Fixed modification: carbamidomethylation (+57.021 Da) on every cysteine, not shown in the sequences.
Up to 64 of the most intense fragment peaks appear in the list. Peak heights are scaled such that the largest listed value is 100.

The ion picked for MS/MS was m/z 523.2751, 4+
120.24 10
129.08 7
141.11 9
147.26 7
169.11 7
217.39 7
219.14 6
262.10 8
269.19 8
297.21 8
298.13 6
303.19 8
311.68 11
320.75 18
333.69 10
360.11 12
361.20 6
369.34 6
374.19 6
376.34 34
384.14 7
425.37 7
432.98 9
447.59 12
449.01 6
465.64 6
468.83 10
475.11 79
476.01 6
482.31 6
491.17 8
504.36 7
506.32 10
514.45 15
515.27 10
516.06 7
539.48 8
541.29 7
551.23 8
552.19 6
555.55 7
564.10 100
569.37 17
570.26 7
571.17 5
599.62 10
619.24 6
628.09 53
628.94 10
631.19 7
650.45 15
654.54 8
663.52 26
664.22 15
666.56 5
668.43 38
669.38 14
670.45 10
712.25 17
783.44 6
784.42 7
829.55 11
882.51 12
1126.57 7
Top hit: VTSHGSVPAGAPFDVEHVRK
Confidence: high
Elemental formula: C92H144N28O28
Precursor error: +0.4 ppm
Matched intensity: 56%
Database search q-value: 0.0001
Measured neutral mass: 2089.071 Da
Order not fixed by the main ion series: V1-H4, P12-F13, D14-E16, H17-V18
Annotated peaks:
* 120.24 = imm. F
* 129.08 = y1-H2O
* 147.26 = y1
* 303.19 = y2
* 425.37 = b4
* 447.59 = b10 2+
* 475.11 = y13 3+
* 482.31 = b5
* 539.48 = y4
* 541.29 = a6
* 551.23 = b6-H2O
* 564.10 = y9 2+ or b17 3+
* 569.37 = b6
* 570.26 = b6 13C
* 599.62 = y10 2+
* 628.09 = y11 2+
* 650.45 = y5-H2O or b7-H2O
* 654.54 = y12-H2O 2+
* 663.52 = y12 2+
* 668.43 = y5 or b7
* 712.25 = y13 2+ or b15 2+
* 882.51 = y7
* 1126.57 = y9

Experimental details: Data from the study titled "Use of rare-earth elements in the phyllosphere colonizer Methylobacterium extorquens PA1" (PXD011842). In terms of species, the sample is from Methylorubrum extorquens PA1. Sample conditions: strain: PA1; material: bacterial cells; setting: in planta (Arabidopsis thaliana phyllosphere). The enzyme used for digestion was trypsin. MS/MS on Orbitrap Fusion, fragmentation by HCD. Fragment masses are of low resolution, good to about 0.5 m/z.